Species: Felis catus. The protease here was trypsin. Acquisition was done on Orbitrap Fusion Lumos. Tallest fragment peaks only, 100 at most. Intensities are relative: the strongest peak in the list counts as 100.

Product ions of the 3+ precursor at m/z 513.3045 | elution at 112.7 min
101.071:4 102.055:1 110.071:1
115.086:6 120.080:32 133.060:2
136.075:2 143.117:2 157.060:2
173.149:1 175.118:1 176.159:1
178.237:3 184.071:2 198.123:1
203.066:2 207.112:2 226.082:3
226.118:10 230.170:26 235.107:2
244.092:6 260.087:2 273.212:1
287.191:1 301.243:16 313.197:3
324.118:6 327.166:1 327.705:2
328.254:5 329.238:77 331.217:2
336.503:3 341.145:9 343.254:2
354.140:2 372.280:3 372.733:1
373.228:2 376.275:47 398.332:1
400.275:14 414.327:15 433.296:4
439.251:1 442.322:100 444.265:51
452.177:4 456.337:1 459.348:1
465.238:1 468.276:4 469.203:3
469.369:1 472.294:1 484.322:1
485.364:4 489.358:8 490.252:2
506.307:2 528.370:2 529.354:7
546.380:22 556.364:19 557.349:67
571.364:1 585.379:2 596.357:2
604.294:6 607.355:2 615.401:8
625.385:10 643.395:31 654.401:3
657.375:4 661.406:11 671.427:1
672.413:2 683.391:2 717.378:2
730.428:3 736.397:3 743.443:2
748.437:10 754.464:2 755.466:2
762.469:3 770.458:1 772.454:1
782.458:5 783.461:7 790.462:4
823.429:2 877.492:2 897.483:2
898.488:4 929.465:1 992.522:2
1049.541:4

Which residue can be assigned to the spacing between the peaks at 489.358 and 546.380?
Peak-to-peak difference 57.022; matches glycine (G), residue mass 57.021.

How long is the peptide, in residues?
A total of 10 residues.

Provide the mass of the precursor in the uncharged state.
(m/z − 1.00728) × 3 = 1536.892 Da.

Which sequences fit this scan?
* (+229.16)-VLNSFSDGLK(+229.16) 99%

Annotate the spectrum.
- imm. F, 120.08
- int. SD, 203.07
- int. SF-CO, 207.11
- tag ion, 230.17
- int. SF, 235.11
- int. SDG, 260.09
- a1, 301.24
- b1, 329.24
- y1, 376.28
- a2, 414.33
- y6-H2O++, 439.25
- b2, 442.32
- y2, 489.36
- a3, 528.37
- y3-NH3, 529.35
- y3, 546.38
- b3, 556.36
- a4, 615.40
- b4-H2O, 625.39
- b4, 643.40
- y4, 661.41
- y5-H2O, 730.43
- y5, 748.44
- a5, 762.47
- b5-H2O, 772.45
- b5, 790.46
- b6, 877.49
- b7, 992.52
- b8, 1049.54

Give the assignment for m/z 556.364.
At m/z 556.364: b3, corresponding to the first 3 residues (VLN), charge 1+.

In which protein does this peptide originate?
Hemoglobin subunit beta-A/B (HBB, P07412), residues 67 to 76; it is shared, with other genes numbering 1.

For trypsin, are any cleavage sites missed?
Zero.